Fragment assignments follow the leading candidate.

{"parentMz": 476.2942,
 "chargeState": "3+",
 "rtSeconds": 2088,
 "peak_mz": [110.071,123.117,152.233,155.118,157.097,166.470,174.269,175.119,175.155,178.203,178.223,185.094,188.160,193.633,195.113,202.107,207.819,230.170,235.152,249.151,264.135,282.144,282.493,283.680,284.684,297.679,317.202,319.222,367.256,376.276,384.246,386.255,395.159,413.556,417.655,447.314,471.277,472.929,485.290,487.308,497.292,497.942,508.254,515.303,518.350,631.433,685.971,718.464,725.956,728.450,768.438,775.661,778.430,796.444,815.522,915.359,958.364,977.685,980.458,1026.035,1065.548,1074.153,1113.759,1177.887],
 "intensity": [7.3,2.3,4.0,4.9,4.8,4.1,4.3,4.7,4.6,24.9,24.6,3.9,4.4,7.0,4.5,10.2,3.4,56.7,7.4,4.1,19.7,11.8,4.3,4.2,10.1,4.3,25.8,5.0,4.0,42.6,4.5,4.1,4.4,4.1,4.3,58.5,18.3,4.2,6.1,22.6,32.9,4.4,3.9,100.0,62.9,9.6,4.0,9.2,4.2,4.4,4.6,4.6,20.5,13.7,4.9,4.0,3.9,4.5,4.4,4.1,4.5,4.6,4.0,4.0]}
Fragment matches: y1 at 376.276, y2 at 447.314, y3 at 518.350, y4 at 631.433, y5 at 718.464, y6 at 815.522, b1 at 317.202, b3 at 515.303, b6 at 796.444, b3-H2O at 497.292, b6-H2O at 778.430, a2 at 386.255, a3 at 487.308, int. PS-CO at 157.097, int. PS at 185.094, int. PP at 195.113, int. PPS-H2O at 264.135, int. PPS at 282.144, whole tag at 230.170
Match: (tmt)-SPTPPSIAAK(tmt), 99%
Chemical formula: C59[13C]8H113N13[15N]2O18 | Cleavages seen: 8 of 9 | Protein's organism: Mus musculus | Observed mass: 1425.861 Da | Order not fixed by the main ion series: P2-T3

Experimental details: Source organism: Mus musculus. Recorded for this sample: run type: fraction series; material: tibialis anterior muscle. Proteolytic enzyme: trypsin. Note that the data were acquired on LTQ Orbitrap Elite with HCD fragmentation.